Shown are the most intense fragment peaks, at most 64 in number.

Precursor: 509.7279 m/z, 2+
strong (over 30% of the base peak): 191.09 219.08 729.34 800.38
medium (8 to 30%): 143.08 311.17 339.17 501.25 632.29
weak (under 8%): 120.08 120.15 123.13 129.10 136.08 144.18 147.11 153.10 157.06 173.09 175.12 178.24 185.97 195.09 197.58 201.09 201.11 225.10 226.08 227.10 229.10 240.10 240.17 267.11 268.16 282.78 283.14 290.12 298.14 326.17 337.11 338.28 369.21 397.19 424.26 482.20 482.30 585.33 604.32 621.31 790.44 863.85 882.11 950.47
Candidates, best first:
1. SMAPMYYR - almost certain, 99%
Molecular formula: C45H67N11O12S2
Error: +0.0 ppm
Explained intensity: 65%
Bond coverage: 5 of 7
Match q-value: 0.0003
Measured neutral mass: 1017.441 Da
Order taken from the database: S1-M2
Assigned peaks: 136.08: Y immonium, 175.12: y_1, 191.09: a_2, 201.11: int(PM-CO), 219.08: b_2, 229.10: int(PM), 290.12: b_3, 501.25: y_3, 632.29: y_4, 729.34: y_5, 800.38: y_6

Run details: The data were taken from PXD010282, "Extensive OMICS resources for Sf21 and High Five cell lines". Species listed for the study: Spodoptera frugiperda and Trichoplusia ni. Digestion: trypsin. These are deconvoluted peaks, so an ion of higher charge, the precursor included, can appear at its 1+ m/z.